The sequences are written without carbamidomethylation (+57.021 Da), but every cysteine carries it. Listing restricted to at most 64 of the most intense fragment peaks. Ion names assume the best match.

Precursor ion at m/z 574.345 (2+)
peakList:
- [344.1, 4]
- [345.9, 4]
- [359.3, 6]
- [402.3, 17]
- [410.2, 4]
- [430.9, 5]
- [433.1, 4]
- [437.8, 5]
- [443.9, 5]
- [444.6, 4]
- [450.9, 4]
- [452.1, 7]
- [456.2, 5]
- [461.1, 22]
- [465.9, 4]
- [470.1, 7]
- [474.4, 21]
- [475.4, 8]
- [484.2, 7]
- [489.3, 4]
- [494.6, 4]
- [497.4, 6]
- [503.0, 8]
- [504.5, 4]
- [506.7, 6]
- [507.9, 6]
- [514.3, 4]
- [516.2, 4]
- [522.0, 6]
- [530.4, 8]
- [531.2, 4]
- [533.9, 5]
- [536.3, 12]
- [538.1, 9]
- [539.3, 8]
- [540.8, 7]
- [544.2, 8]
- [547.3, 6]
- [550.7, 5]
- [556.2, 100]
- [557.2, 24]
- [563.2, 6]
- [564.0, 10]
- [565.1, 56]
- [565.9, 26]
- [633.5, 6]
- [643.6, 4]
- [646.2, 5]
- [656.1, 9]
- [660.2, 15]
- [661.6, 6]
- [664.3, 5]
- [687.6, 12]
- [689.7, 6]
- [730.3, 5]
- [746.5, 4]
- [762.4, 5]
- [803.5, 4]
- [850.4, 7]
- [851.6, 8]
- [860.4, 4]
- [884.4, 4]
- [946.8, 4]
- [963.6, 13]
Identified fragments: y4 (402.3) | b4 (461.1) | b5-H2O (544.2) | precursor-H2O^2 (565.1) | b6 (633.5) | y7 (687.6) | b7 (746.5) | b8 (803.5) | y8 (850.4) | b9 (860.4) | y9 (963.6)
Best candidate: LALYTALGGIR, confident, 99%
Explained intensity: 25% | Backbone bonds with an ion: 7 of 10 | Neutral mass: 1146.675 Da

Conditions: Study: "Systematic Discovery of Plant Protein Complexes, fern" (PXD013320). The sample material stems from Ceratopteris richardii. Sample conditions: run type: fraction series; material: frond extract; extract: native extract, size exclusion chromatography. Protease used: trypsin. Instrument of acquisition: Orbitrap Fusion. Fragment m/z values are accurate only to about 0.5.